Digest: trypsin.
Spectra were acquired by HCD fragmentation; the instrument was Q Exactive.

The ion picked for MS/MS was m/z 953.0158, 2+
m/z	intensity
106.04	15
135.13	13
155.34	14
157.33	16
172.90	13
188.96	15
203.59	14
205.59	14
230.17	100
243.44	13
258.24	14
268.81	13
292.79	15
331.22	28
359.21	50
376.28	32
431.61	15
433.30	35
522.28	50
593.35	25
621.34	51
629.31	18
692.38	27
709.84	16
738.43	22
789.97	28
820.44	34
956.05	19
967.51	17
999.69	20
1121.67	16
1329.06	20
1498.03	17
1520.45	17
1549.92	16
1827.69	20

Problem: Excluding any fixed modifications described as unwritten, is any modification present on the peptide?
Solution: Yes, as follows: a TMT 6/10/11-plex tag on the N-terminus and a TMT 6/10/11-plex tag on K13.

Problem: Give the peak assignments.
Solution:
230.17  tag ion
331.22  a1
359.21  b1
376.28  y1
433.30  y2
522.28  b2
593.35  a3
621.34  b3
692.38  b4
738.43  y5
820.44  b5
967.51  b6

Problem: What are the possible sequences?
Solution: (+229.16)-EYVAQFEASAFGK(+229.16) - secure

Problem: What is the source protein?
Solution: Apolipoprotein A-I (APOA1, P09809), residues 51 to 63; the same sequence is also encoded elsewhere (other genes: 2).

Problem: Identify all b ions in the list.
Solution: b1, b2, b3, b4, b5 and b6.

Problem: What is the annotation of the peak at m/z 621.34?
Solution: m/z: 621.34 | Ion: b3 | Description: the first 3 residues (EYV), charge 1+